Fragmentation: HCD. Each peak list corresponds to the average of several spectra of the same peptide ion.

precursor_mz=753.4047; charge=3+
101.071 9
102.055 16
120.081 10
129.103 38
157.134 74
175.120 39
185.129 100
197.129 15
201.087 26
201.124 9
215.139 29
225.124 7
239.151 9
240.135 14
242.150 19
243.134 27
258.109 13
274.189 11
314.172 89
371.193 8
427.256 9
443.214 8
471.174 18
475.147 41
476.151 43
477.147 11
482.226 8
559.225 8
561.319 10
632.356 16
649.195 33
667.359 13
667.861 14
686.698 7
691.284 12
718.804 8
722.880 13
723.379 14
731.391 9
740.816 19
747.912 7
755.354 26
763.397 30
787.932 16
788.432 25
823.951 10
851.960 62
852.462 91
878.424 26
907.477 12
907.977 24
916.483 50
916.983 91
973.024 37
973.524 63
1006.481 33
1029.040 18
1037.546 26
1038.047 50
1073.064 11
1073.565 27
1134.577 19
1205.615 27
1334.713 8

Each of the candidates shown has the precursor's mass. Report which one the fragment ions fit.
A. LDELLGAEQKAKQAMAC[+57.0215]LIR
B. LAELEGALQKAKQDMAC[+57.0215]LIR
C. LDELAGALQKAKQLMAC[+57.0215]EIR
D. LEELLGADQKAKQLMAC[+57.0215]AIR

LAELEGALQKAKQDMAC[+57.0215]LIR, candidate B. Counting the matched b and y ions gives 5 for A, 19 for B, 2 for C and 3 for D.

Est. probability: 0.99
Fragment annotation:
b2: 185.129
y16 2+ 13C: 916.983
y15 2+ 13C: 852.462
b3: 314.172
a2: 157.134
y17 2+ 13C: 973.524
y15 2+: 851.960
y18 2+ 13C: 1038.047
y16 2+: 916.483
y1: 175.120
y17 2+: 973.024
y8: 1006.481
y6: 763.397
int EL-CO: 215.139
int EL: 243.134
y19 2+ 13C: 1073.565
y10: 1205.615
int AE: 201.087
y7: 878.424
y18 2+: 1037.546
y13 2+ 13C: 788.432
y9: 1134.577
int LQ: 242.150
y18-NH3 2+: 1029.040
y13 2+: 787.932
imm(E): 102.055
y5: 632.356
y11 2+ 13C: 667.861
y12-NH3 2+ 13C: 723.379
y12-NH3 2+: 722.880
y11 2+: 667.359
int EGA: 258.109
y19 2+: 1073.064
y4: 561.319
imm(Q): 101.071
b4: 427.256
y12 2+: 731.391
int LEGA: 371.193
int AELE: 443.214
int EL-H2O: 225.124